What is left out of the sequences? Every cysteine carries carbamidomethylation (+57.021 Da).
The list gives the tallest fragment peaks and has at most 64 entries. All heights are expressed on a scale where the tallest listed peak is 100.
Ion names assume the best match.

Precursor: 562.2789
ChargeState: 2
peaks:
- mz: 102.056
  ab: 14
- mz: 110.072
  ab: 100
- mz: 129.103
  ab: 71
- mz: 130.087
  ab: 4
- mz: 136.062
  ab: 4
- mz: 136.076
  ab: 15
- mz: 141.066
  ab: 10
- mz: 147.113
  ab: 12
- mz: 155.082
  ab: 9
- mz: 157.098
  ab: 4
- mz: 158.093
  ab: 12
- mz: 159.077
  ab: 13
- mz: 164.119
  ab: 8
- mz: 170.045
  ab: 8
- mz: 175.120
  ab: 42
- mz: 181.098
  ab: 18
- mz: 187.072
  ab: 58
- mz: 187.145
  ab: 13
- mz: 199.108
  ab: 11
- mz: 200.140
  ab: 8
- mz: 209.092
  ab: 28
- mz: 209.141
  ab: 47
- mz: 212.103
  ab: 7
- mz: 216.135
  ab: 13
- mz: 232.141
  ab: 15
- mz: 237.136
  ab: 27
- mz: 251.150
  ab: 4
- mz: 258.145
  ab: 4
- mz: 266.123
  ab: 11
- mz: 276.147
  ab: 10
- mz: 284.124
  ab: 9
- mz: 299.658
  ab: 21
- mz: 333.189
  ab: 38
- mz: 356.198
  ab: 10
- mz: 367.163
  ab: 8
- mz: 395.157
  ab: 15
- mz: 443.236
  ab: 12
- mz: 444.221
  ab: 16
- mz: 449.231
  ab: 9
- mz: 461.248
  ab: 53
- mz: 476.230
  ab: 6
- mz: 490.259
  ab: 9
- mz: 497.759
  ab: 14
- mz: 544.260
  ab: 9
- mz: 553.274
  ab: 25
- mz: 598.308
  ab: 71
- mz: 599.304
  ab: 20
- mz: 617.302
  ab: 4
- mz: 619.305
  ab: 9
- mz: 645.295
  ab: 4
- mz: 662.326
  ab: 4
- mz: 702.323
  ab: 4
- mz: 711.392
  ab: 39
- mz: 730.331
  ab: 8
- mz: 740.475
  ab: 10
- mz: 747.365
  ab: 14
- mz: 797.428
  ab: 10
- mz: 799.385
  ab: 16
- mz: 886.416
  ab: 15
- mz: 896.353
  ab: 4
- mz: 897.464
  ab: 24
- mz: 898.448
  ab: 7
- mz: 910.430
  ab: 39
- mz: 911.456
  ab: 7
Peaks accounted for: 175.120 (y1+ +R), 232.141 (y2+ +G), 333.189 (y3+ +T), 461.248 (y4+ +Q), 598.308 (y5+ +H), 299.658 (y5++), 711.392 (y6+ +L), 356.198 (y6++), 897.464 (y8+ +GE), 449.231 (y8++), 497.759 (y9++ +P), 284.124 (b3+ +EPG), 158.093 (y1-NH3+), 443.236 (y4-H2O+), 444.221 (y4-NH3+), 209.092 (b2-H2O+), 395.157 (b4-H2O+), 645.295 (b6-H2O+), 102.056 (a1+), 199.108 (a2+), 553.274 (precursor-H2O++), 141.066 (int. TG-H2O), 155.082 (int. PG), 159.077 (int. TG), 187.072 (int. GE), 251.150 (int. LH), 662.326 (int. PGELHQ), 110.072 (imm. H)
Top candidate: EPGELHQTGR - confident, 99%
Modifications: none
Chemical formula: C46H74N16O17
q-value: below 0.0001
From protein: Rhodanese domain-containing protein (NCU05279, Q7S8K6)
Position in protein: 130-139
Stretches of unproven order: none

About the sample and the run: Origin (species): Neurospora crassa. Experimental condition: strain: FGSC 2489; genotype: wild type; medium: Vogel's salts, pre-grown on 2% sucrose; treatment: cellobiose; dose: 0.5%; time: 2 minute. The proteins were cleaved with trypsin. The mass spectrometer used for acquisition was Q Exactive.